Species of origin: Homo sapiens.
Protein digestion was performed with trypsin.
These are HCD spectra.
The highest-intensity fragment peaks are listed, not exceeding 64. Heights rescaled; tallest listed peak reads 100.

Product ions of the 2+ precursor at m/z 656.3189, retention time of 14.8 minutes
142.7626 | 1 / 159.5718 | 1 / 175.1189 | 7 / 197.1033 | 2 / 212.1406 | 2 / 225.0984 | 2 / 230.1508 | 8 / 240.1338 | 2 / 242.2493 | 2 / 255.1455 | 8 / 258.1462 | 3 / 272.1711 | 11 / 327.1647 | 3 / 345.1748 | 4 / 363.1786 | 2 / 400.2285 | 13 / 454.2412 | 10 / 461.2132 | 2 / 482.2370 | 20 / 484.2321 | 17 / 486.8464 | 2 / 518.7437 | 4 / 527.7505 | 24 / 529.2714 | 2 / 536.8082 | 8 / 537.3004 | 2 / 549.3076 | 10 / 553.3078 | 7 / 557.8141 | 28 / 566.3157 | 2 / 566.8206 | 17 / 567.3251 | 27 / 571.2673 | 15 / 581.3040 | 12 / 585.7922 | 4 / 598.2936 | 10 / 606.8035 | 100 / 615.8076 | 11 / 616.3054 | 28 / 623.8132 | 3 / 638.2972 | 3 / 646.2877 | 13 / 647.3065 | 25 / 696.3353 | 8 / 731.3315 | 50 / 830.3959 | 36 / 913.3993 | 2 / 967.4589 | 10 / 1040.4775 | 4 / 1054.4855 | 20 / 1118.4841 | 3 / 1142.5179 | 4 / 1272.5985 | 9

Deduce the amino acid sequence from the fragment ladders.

A neutral mass of 1310.623 Da follows from the precursor at m/z 656.3189 with charge 2+.

y series, reading in from the C-terminus, initial value water plus a proton (19.018):
y1 175.1189: +156.1011 = R
y2 272.1711: +97.0522 = P
y3 400.2285: +128.0574 = Q
y4 529.2714: +129.0429 = E
y5 616.3054: +87.0340 = S
y6 731.3315: +115.0261 = D
y7 830.3959: +99.0644 = V
y8 967.4589: +137.0630 = H
y9 1054.4855: +87.0266 = S
End of the y ladder to MH+: 257.15 = a gap consistent with E + K, or R + T

b ladder as read from the N-terminus, with a proton (1.007) as the base:
b2 258.1462: +257.1389 = a gap consistent with E + K, or R + T
b3 345.1748: +87.0286 = S
b4 482.2370: +137.0622 = H
b5 581.3040: +99.0670 = V
b6 696.3353: +115.0313 = D
b? 1040.4775: +344.1422 = a stretch that the mass alone does not identify
From the final b ion to the full peptide (MH+, water subtracted): 253.14 = a gap consistent with P + R

That gives {257.1389}SHVDSEQPR; these steps do not settle the rest.

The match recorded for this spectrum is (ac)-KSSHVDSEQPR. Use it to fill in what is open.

257.1389: (ac)-KS, 257.138 by calculation
Calculated mass 1310.621 Da; observed 1310.623 Da.

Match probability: 99%
Peak annotations:
  175.12 y1
  272.17 y2
  400.23 y3
  529.27 y4
  616.31 y5
  731.33 y6
  830.40 y7
  967.46 y8
  484.23 y8^2+
  1054.49 y9
  527.75 y9^2+
  571.27 y10^2+
  258.15 b2
  345.17 b3
  482.24 b4
  581.30 b5
  696.34 b6
  1040.48 b9
  255.15 y2-NH3
  598.29 y5-H2O
  518.74 y9-H2O^2+
  240.13 b2-H2O
  327.16 b3-H2O
  230.15 a2
  454.24 a4
  553.31 a5
  647.31 precursor-H2O^2+
  197.10 int. SH-CO
  225.10 int. SH